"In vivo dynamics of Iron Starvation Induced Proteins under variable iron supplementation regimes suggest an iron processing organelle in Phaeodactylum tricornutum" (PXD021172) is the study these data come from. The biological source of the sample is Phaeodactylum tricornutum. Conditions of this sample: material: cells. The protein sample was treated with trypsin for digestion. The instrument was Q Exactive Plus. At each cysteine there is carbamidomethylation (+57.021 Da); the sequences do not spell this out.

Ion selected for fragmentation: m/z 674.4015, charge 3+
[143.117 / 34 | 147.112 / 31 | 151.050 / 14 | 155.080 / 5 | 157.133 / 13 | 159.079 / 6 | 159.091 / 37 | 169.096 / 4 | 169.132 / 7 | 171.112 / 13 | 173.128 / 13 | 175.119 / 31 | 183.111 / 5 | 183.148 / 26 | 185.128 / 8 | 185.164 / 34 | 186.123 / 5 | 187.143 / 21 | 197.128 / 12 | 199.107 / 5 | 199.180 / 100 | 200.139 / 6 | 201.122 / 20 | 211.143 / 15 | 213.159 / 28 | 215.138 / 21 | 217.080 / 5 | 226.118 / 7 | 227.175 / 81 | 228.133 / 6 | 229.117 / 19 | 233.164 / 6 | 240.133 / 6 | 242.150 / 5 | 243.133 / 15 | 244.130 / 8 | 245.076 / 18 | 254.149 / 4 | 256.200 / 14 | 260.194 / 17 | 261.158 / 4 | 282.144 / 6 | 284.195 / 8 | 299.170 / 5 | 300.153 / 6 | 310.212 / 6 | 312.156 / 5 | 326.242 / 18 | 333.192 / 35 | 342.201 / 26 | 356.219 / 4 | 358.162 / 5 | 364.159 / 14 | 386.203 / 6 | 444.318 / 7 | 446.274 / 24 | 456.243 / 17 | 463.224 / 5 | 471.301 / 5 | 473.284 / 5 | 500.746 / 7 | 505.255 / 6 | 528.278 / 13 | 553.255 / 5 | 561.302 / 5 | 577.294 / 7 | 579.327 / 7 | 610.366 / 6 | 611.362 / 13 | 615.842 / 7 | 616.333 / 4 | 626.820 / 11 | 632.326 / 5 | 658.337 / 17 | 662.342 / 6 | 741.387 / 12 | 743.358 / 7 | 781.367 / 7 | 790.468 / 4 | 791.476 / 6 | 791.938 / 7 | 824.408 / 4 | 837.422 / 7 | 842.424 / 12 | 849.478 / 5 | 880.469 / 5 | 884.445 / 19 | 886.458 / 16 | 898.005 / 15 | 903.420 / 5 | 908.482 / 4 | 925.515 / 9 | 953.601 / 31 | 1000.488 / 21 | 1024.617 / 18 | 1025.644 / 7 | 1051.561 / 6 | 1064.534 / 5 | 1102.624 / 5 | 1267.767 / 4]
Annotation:
| m/z | ion |
|---|---|
| 147.112 | y1 |
| 260.194 | y2 |
| 187.143 | y3^2 |
| 444.318 | y4 |
| 953.601 | y9 |
| 1267.767 | y12 |
| 791.938 | y15^2 |
| 898.005 | y17^2 |
| 227.175 | b2 |
| 326.242 | b3 |
| 1051.561 | b10-NH3 |
| 199.180 | a2 |
| 284.195 | int. VAL |
| 312.156 | int. PVD |
| 358.162 | int. IDE |
| 386.203 | int. ADKA |
Call: ILVIDEADKAPVDVVALLK 99%
Modifications: none | Elemental formula: C93H161N21O28 | Calculated mass: 2020.1820 Da | Cleavages seen: 9 of 18 | Protein: VWFA domain-containing protein (PHATRDRAFT_50058, B7GCS5) | Residues: 758-776 | Species: Phaeodactylum tricornutum